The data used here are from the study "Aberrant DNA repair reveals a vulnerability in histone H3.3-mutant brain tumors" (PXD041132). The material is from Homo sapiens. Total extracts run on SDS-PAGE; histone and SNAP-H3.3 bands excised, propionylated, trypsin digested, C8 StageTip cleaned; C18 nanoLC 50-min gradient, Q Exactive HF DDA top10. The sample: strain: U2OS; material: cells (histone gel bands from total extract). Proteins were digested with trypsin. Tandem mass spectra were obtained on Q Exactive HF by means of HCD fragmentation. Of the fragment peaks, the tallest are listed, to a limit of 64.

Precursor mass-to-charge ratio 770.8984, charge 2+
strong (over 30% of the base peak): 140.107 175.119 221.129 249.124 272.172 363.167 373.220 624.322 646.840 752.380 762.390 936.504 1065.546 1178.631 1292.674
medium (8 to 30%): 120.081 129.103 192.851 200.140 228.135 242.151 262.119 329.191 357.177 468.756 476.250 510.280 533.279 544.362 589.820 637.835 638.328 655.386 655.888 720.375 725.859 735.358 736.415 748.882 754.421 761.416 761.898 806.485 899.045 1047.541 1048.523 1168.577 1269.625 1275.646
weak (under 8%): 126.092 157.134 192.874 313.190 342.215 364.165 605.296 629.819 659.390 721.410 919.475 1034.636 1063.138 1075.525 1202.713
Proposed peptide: TFNLEK(prop)QNHTPR [90%]
Share of listed intensity explained: 77%
Bond coverage: 11 of 11
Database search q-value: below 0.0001
From protein: Non-POU domain-containing octamer-binding protein (NONO, Q15233)
Protein positions: 6-17
Species: Homo sapiens
Precursor neutral mass: 1539.782 Da
Residues whose order the peaks leave open: none
What each peak is: 221.13 [a2], 272.17 [y2], 1065.55 [y8], 936.50 [y7], 363.17 [b3], 752.38 [y6], 175.12 [y1], 373.22 [y3], 249.12 [b2], 1292.67 [y10], 646.84 [y10++], 624.32 [y5], 762.39 [prec-NH3++], 1178.63 [y9], 761.90 [prec-H2O++], 510.28 [y4], 200.14 [NL-CO internal], 589.82 [y9++], 638.33 [y10-NH3++], 228.14 [NL internal], 120.08 [Imm-F], 476.25 [b4], 720.38 [y11++], 533.28 [y8++], 1047.54 [y8-H2O], 1048.52 [y8-NH3], 1275.65 [y10-NH3], 468.76 [y7++], 262.12 [FN internal], 1168.58 [b9], 1269.63 [b10], 357.18 [NLE internal], 735.36 [y6-NH3], 637.84 [y10-H2O++], 919.48 [y7-NH3], 313.19 [K(prop)Q internal], 605.30 [b5]